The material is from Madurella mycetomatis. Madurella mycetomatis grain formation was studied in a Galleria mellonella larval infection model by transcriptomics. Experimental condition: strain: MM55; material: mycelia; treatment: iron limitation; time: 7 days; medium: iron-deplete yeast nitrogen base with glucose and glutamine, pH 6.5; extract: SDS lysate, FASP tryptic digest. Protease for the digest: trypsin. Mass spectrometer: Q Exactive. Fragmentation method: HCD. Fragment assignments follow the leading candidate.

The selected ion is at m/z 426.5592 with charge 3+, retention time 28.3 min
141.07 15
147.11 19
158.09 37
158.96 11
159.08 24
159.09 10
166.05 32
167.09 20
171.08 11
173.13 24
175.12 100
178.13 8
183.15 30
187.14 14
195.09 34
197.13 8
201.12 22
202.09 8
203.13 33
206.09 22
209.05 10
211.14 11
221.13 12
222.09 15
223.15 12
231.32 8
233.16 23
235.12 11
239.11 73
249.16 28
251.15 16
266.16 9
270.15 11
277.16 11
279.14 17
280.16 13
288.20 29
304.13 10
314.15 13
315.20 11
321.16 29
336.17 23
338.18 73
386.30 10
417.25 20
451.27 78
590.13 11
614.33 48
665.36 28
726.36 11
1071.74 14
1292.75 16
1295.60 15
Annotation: y1 +R (175.12), y2 +Y (338.18), y3 +L (451.27), y4 +Y (614.33), b2 +TH (239.11), b3 +P (336.17), y1-NH3 (158.09), y2-NH3 (321.16)
Candidates, best first:
#1 THPLSQYLYR (very strong, 99%)
Modified residues: none; Formula: C59H88N16O16; Cleavages seen: 6 of 9; Source protein: Orotidine 5'-phosphate decarboxylase (MMYC01_201197, A0A175VS03); Taxon: Madurella mycetomatis; Observed mass: 1276.656 Da; Cleavage: one end was not made by the enzyme; Residues whose order the peaks leave open: T1-H2, L4-Q6